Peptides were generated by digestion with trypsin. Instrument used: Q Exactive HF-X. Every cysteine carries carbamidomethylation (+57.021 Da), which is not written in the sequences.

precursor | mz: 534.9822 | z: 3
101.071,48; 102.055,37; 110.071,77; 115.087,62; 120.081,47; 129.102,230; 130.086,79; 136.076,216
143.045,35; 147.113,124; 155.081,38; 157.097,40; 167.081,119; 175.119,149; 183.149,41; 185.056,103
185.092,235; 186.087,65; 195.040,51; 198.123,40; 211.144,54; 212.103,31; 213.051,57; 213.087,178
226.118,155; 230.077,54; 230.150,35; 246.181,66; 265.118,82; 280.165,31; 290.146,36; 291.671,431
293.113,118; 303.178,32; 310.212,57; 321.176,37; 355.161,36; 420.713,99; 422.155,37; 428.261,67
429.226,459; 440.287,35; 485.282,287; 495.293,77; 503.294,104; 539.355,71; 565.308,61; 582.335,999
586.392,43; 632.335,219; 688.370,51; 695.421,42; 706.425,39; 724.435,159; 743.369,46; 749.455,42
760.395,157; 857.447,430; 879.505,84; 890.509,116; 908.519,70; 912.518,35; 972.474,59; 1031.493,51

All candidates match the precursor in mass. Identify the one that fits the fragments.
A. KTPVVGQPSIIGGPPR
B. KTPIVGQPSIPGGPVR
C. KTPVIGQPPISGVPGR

B
Matched b and y ions per candidate: 2 for A, 12 for B and 7 for C.

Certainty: confident, 99%
Labelled peaks: y1 +R 175.119, y4 +GPV 428.261, y5 +G 485.282, y6 +P 582.335, y6^2 291.671, y7 +I 695.421, y9 +PS 879.505, b2 +KT 230.150, b4 +PI 440.287, b5 +V 539.355, b7 +GQ 724.435, b9 +PS 908.519, y6-NH3 565.308, b7-H2O 706.425, b9-H2O 890.509, int(PGG) 212.103, int(PIV) 310.212, int(PIVGQ) 495.293, imm. Q 101.071